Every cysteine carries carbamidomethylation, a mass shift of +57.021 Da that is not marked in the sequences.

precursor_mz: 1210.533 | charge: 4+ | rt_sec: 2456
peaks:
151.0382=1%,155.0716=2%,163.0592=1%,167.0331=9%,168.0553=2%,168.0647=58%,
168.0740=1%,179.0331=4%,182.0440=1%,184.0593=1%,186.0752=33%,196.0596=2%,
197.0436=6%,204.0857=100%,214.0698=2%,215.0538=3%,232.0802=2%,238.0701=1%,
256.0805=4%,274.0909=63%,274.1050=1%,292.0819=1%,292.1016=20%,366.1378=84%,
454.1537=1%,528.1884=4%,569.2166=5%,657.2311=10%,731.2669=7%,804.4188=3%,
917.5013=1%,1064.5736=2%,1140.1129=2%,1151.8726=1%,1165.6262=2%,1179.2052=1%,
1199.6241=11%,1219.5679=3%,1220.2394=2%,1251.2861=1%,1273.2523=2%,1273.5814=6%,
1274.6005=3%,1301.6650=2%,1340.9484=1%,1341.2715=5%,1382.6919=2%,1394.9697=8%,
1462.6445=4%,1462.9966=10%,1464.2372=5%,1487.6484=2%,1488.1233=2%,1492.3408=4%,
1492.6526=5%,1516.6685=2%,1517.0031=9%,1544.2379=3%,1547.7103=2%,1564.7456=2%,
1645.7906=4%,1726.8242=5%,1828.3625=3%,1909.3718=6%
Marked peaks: 804.42 -> y6; 917.50 -> y7 +I; 1064.57 -> y8 +F; 1165.63 -> y9 +T; 168.06 -> oxonium HexNAc-2H2O; 186.08 -> oxonium HexNAc-H2O; 204.09 -> oxonium HexNAc; 274.09 -> oxonium NeuAc-H2O; 292.10 -> oxonium NeuAc; 366.14 -> oxonium HexHexNAc; 528.19 -> oxonium Hex2HexNAc; 657.23 -> oxonium HexHexNAcNeuAc; 1199.62 -> Y1²⁺; 1544.24 -> Y5²⁺
First choice: LGSFEGLVN[Glycan:HexNAc6Hex7NeuAc1]LTFIHLQHNR (0.90)
PTMs: an N-glycan of composition HexNAc6Hex7NeuAc1 on N9 | Bond coverage: 4 of 18 | Stretches of unproven order: L1-L10, H14-R19

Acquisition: Protease used: trypsin. Peptide fragmentation: HCD.